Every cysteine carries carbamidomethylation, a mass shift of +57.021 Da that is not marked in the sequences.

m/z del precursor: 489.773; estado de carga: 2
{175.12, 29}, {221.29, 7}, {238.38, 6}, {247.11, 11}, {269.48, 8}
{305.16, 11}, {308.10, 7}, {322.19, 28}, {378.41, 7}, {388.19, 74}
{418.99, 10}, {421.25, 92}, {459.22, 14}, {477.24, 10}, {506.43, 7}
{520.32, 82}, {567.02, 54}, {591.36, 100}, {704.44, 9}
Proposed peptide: (pyro)-QYLAVVFR
Match probability: 99%
Modifications: cyclisation to pyroglutamate on the N-terminus
Protein: WD repeat-containing protein 11 (WDR11, Q9BZH6)
Position in protein: 581-588
Taxon: Homo sapiens
Precursor neutral mass: 977.531 Da
Labelled peaks:
{175.12, 29} y1, {221.29, 7} ?, {238.38, 6} ?, {247.11, 11} a2, {269.48, 8} ?
{305.16, 11} y2-NH3, {308.10, 7} ?, {322.19, 28} y2, {378.41, 7} ?, {388.19, 74} b3
{418.99, 10} ?, {421.25, 92} y3, {459.22, 14} b4, {477.24, 10} ?, {506.43, 7} ?
{520.32, 82} y4, {567.02, 54} ?, {591.36, 100} y5, {704.44, 9} y6

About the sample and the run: Sample from Homo sapiens. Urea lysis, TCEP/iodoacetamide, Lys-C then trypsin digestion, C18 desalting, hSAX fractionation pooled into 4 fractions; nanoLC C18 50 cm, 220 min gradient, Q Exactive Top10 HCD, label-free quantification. Peptides were produced with trypsin as the protease. Fragment ions were generated by HCD.